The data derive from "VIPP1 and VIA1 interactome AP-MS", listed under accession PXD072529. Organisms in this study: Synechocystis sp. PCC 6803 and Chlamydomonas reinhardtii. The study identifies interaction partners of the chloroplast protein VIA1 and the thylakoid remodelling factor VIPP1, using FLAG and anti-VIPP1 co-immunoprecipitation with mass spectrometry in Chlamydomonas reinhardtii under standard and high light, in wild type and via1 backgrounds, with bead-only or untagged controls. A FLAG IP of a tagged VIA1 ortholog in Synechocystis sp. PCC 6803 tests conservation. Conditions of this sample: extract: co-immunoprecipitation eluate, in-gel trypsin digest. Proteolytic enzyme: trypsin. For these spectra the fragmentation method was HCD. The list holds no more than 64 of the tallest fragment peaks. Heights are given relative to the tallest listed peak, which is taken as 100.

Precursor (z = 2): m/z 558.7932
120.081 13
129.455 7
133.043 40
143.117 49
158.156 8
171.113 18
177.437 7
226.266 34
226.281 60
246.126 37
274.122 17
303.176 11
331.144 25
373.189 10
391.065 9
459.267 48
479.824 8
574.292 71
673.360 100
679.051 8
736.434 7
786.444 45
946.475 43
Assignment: AVC[Carbamidomethyl]LVDGVAGR
Confidence: 99%
Modifications: carbamidomethylation on C3 | Bond coverage: 6 of 10 | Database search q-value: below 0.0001 | Taxon: Chlamydomonas reinhardtii | Residues whose order the peaks leave open: A1-V2, G7-V8, A9-R11
Fragment ions:
303.176 y3
459.267 y5
574.292 y6
673.360 y7
786.444 y8
946.475 y9
171.113 b2
331.144 b3
143.117 a2
246.126 C[Carbamidomethyl]L-CO internal
274.122 C[Carbamidomethyl]L internal
373.189 VC[Carbamidomethyl]L internal
133.043 C(cam) immonium